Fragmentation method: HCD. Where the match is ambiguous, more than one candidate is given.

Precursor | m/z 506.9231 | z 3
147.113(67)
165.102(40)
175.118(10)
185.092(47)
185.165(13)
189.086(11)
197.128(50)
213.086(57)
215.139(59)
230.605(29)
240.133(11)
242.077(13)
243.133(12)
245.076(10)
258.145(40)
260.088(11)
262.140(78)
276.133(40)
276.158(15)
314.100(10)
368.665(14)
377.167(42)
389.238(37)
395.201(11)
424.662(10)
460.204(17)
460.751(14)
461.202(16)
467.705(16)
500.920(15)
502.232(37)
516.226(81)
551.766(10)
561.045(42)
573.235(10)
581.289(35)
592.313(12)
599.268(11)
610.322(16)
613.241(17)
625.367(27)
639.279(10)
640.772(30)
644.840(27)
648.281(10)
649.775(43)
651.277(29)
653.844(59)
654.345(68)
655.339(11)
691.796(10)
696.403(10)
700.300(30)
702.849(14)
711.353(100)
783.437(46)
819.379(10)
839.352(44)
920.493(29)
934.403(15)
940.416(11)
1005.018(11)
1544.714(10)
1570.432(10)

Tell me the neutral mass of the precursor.
(m/z − 1.00728) × 3 = 1517.747 Da.

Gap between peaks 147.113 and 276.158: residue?
Gap of 129.045 observed, consistent with residue mass 129.043 for glutamate (E).

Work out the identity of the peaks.
147.113 [y1 +K], 276.158 [y2 +E], 389.238 [y3 +L], 625.367 [y5 +HV], 696.403 [y6 +A], 783.437 [y7 +S], 920.493 [y8 +H], 460.751 [y8++], 610.322 [y11++ +GLE], 653.844 [y12++ +S], 711.353 [y13++ +D], 213.086 [b2 +PD], 599.268 [b6], 368.665 [b7++ +H], 516.226 [b10++ +SAH], 258.145 [y2-H2O], 644.840 [y12-H2O++], 702.849 [y13-NH3++], 185.092 [a2], 500.920 [p-H2O+++], 215.139 [internal LE-CO], 242.077 [internal DSG-H2O], 243.133 [internal LE], 260.088 [internal DSG], 395.201 [internal SAHV], 654.345 [y12++ M+1]

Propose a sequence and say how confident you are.
PDSGLEHSAHVLEK, probability 0.99